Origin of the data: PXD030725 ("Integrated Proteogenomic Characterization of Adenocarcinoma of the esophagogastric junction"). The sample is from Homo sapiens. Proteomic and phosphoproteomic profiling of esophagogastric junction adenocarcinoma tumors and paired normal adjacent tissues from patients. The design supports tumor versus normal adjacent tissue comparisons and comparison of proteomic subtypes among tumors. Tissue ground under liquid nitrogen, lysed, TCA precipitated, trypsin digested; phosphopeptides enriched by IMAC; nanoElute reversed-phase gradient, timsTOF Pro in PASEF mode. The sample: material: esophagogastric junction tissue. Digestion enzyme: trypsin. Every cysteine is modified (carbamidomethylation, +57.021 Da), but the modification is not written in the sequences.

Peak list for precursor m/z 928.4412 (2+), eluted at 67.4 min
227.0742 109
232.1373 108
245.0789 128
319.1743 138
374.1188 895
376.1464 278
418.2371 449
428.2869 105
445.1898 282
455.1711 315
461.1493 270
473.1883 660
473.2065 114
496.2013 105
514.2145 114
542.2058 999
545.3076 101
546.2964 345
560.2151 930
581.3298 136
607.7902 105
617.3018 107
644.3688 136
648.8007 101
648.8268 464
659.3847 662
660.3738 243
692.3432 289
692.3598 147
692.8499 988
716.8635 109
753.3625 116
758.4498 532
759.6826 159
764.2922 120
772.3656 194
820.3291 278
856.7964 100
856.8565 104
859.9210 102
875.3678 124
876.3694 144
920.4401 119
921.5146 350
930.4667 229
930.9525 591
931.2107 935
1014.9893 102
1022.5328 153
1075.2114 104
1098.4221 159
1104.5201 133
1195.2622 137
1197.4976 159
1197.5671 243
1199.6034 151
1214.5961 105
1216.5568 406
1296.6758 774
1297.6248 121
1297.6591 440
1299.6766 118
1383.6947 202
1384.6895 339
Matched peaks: 232.14 y2; 319.17 y3; 418.24 y4; 546.30 y5; 659.38 y6; 758.45 y7; 921.51 y8; 1199.60 y10; 1296.68 y11; 648.83 y11^2+; 1383.69 y12; 692.34 y12^2+; 245.08 b2; 374.12 b3; 473.19 b4; 560.22 b5; 820.33 b7; 1098.42 b9; 1197.50 b10; 455.17 b4-H2O; 542.21 b5-H2O; 445.19 a4; 376.15 internal PYD; 1384.69 y12 iso1
Proposed peptide: EDEVSPYDYVLQVSGR
Match confidence: very strong, 99%
Chemical formula: C81H122N20O30 | Monoisotopic mass: 1854.8636 Da | Precursor mass error: +2.3 ppm | Cleavages seen: 13 of 15 | Source protein: Phosphatidylinositol 4,5-bisphosphate 3-kinase catalytic subunit beta isoform (PIK3CB, P42338) | Position in protein: 238-253 | Organism: Homo sapiens